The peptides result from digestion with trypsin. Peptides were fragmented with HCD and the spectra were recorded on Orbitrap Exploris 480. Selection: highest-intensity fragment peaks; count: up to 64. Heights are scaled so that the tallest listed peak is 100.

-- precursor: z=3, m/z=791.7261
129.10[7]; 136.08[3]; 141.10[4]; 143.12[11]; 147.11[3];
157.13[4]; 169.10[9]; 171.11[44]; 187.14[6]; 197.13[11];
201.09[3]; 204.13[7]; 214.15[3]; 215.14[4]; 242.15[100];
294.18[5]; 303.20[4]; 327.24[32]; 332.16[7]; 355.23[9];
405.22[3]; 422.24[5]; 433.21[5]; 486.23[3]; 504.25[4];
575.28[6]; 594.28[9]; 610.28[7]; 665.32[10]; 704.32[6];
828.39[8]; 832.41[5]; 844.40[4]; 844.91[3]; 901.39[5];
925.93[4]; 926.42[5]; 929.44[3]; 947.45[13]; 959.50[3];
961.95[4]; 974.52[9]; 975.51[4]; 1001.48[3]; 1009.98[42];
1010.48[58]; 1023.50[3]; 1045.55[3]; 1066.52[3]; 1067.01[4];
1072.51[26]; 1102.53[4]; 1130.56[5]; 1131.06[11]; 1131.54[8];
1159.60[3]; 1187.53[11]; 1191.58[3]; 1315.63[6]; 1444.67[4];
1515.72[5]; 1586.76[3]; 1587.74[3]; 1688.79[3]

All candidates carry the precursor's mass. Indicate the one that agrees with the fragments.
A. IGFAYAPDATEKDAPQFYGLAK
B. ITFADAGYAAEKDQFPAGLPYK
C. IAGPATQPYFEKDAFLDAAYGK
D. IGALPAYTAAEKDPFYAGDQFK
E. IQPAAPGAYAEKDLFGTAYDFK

D, that is, IGALPAYTAAEKDPFYAGDQFK.

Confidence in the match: secure, 99%
Peak annotations:
m/z 147.11: y1
m/z 294.18: y2
m/z 422.24: y3
m/z 594.28: y5
m/z 665.32: y6
m/z 828.39: y7
m/z 1072.51: y9
m/z 1187.53: y10
m/z 1315.63: y11
m/z 1444.67: y12
m/z 1515.72: y13
m/z 844.40: y15(2+)
m/z 925.93: y16(2+)
m/z 1009.98: y18(2+)
m/z 1066.52: y19(2+)
m/z 171.11: b2
m/z 242.15: b3
m/z 355.23: b4
m/z 129.10: y1-18
m/z 405.22: y3-17
m/z 143.12: a2
m/z 214.15: a3
m/z 327.24: a4
m/z 141.10: internal-PA-28
m/z 169.10: internal-PA
m/z 201.09: internal-AE
m/z 332.16: internal-PAY
m/z 433.21: internal-PAYT
m/z 575.28: internal-PAYTAA
m/z 136.08: Imm-Y
m/z 1010.48: y18(2+) M+1
m/z 1067.01: y19(2+) M+1